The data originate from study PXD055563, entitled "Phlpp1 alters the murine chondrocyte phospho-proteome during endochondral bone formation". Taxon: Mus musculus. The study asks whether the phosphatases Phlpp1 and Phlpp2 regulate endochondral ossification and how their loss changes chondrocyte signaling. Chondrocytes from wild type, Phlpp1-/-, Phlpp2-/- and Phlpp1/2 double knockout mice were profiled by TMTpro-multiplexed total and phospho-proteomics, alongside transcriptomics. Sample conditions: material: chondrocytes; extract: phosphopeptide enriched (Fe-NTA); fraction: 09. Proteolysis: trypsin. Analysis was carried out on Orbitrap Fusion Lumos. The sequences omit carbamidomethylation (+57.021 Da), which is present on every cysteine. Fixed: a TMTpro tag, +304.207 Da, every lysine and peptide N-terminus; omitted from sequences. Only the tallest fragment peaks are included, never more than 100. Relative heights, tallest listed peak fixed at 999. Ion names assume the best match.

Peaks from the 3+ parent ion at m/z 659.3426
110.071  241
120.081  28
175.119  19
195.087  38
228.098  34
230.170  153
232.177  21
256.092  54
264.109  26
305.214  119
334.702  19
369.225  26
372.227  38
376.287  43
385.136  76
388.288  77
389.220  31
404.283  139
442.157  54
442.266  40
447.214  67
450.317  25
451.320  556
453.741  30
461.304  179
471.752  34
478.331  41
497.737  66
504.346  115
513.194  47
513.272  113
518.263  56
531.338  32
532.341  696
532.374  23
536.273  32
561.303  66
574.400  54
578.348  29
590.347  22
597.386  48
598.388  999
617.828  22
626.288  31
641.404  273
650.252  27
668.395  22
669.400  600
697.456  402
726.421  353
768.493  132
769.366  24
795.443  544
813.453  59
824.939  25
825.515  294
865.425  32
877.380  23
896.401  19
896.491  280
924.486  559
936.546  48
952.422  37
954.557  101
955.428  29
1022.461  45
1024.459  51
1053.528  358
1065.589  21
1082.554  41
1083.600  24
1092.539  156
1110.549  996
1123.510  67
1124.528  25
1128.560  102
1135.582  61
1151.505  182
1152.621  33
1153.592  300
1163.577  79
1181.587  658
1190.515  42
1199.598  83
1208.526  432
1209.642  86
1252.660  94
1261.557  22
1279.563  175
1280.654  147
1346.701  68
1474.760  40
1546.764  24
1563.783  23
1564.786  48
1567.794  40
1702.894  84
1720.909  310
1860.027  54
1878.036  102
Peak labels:
m/z 110.071: Imm-H
m/z 120.081: Imm-F
m/z 195.087: internal HG
m/z 305.214: cleaved tag
m/z 376.287: a(1)
m/z 404.283: b(1)
m/z 447.214: b(6)^2
m/z 451.320: y(1)
m/z 461.304: b(2)
m/z 504.346: a(3)
m/z 532.341: b(3)
m/z 598.388: y(2)
m/z 641.404: a(4)
m/z 669.400: b(4)
m/z 697.456: y(3)
m/z 726.421: b(5)
m/z 768.493: y(4)
m/z 795.443: b(6)-98
m/z 825.515: y(5)
m/z 924.486: b(7)-98
m/z 936.546: y(6)-18
m/z 954.557: y(6)
m/z 1022.461: b(7)
m/z 1053.528: b(8)-98
m/z 1065.589: y(7)-18
m/z 1083.600: y(7)
m/z 1110.549: b(9)-98
m/z 1123.510: a(8)
m/z 1151.505: b(8)
m/z 1152.621: y(8)-98
m/z 1181.587: b(10)-98
m/z 1190.515: b(9)-18
m/z 1208.526: b(9)
m/z 1209.642: y(9)-98
m/z 1261.557: b(10)-18
m/z 1279.563: b(10)
m/z 1280.654: b(11)-98
m/z 1346.701: y(10)-98
m/z 1474.760: y(12)-98
Ranked matches:
- VGAHGS(ph)EEGAVFK (prob. 99%)
Mods: phosphorylation on S6; Elemental formula: C72[13C]14H137N18[15N]4O28P; Error: -0.1 ppm; Explained intensity: 73%; Bonds covered: 12 of 12; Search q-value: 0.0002; Source protein: Cytoskeleton-associated protein 4 (Ckap4, Q8BMK4); Residues: 362-374; Protein's organism: Mus musculus; Measured neutral mass: 1975.006 Da